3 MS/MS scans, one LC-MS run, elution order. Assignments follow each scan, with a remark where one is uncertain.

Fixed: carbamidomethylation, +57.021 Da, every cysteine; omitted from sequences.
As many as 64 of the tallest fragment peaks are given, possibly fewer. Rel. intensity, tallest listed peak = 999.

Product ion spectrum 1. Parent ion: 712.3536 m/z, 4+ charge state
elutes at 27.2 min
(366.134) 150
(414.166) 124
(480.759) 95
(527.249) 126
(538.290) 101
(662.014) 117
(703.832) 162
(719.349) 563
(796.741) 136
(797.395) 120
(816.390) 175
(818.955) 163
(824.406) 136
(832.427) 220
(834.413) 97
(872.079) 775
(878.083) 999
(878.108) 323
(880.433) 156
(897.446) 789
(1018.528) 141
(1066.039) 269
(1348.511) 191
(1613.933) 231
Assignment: TLEDEKVQQQQLESDDKISNTNQR (prob. 90%)
Modifications: none; Taxon: Arabidopsis thaliana; Measured neutral mass: 2845.385 Da
Peak labels:
(366.134) 150 none
(414.166) 124 none
(480.759) 95 y8^2
(527.249) 126 none
(538.290) 101 y9^2
(662.014) 117 none
(703.832) 162 y12^2
(719.349) 563 y6
(796.741) 136 y20^3
(797.395) 120 b7-18
(816.390) 175 none
(818.955) 163 none
(824.406) 136 y14^2
(832.427) 220 y7
(834.413) 97 none
(872.079) 775 none
(878.083) 999 y22^3
(878.108) 323 none
(880.433) 156 none
(897.446) 789 none
(1018.528) 141 none
(1066.039) 269 y18^2
(1348.511) 191 none
(1613.933) 231 none

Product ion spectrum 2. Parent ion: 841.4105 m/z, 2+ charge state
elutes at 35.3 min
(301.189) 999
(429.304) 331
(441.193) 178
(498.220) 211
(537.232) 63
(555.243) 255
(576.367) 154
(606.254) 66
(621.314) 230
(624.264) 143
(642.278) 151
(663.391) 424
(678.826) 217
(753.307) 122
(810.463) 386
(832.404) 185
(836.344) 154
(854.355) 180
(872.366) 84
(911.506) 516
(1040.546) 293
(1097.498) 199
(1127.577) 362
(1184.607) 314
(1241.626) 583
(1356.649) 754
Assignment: no reliable match
Measured neutral mass: 1680.806 Da

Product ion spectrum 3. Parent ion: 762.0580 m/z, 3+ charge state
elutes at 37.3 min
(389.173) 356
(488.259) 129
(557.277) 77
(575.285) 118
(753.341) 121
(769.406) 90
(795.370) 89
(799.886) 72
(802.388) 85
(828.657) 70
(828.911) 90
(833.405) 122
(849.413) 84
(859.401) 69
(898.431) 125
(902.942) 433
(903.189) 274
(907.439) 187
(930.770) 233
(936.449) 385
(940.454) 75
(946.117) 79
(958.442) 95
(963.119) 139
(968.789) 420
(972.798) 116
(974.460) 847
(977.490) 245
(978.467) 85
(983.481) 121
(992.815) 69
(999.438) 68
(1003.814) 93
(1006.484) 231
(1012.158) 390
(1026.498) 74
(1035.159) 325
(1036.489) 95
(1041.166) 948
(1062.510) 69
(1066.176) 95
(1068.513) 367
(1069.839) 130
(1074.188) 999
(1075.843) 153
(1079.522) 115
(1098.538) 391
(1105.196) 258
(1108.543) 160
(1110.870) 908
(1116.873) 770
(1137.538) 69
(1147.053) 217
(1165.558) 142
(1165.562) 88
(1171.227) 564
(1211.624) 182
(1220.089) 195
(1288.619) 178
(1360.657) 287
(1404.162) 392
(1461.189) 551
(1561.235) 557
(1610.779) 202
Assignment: none found
Measured neutral mass: 2283.152 Da

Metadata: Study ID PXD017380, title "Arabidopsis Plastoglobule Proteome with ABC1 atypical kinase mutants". Species of origin: Arabidopsis thaliana. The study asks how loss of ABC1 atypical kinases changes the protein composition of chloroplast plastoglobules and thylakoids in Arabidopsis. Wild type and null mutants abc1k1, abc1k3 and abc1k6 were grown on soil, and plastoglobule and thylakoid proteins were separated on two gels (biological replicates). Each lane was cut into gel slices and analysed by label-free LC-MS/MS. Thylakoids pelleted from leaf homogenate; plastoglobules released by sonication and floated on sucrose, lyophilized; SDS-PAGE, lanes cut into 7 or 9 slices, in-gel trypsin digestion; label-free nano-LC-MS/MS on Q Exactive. Recorded for this sample: strain: Col-0; time: 2.5 weeks growth; medium: soil, 16 hour photoperiod. Enzymatic digestion was performed using trypsin. The measurements were made on Q Exactive.